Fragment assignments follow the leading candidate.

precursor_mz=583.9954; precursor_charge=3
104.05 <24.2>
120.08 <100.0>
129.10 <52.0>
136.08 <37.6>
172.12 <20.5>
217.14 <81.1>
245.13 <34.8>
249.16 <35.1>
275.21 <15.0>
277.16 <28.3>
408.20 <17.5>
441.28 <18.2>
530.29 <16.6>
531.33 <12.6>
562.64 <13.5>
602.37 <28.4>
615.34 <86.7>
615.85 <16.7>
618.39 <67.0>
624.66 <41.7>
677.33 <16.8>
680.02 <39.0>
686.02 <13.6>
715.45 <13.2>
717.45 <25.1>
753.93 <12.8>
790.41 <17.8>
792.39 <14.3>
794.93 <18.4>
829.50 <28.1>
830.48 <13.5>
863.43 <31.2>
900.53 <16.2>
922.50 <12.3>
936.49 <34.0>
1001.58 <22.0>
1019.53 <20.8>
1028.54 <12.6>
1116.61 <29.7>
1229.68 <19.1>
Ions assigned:
104.05,imm(M)
136.08,imm(Y)
217.14,a2
245.13,b2
408.20,b3
531.33,y4
602.37,y5
715.45,y6
829.50,y7
900.53,y8
1001.58,y9
1116.61,y10
1229.68,y11
Hits: {"MLYLLDTANLADIKR": "99%"}
Formula: C78H132N20O23S
Precursor mass error: +8.5 ppm
Intensity explained: 31%
Cleavages seen: 10 of 14
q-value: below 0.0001
Protein: Transaldolase (DEACI_0758, A0A8S0W1Y0)
Protein's organism: Acididesulfobacillus acetoxydans
Probably co-isolated: GFKSEQIVAMLRQMN, 3+, precursor 584.64. Ions: b6 677.33, b7 790.41, y6 792.39, y7 863.43

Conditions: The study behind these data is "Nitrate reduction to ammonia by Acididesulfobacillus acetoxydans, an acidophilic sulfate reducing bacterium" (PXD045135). The sample analysed here came from Acididesulfobacillus acetoxydans. Experimental condition: strain: DSM 29876; material: cells; medium: anoxic basal medium with glycerol and yeast extract; time: mid-exponential phase; treatment: sulfate as electron acceptor (20 mM sulfate). The digesting enzyme was trypsin. Measured on Orbitrap Exploris 480 (HCD).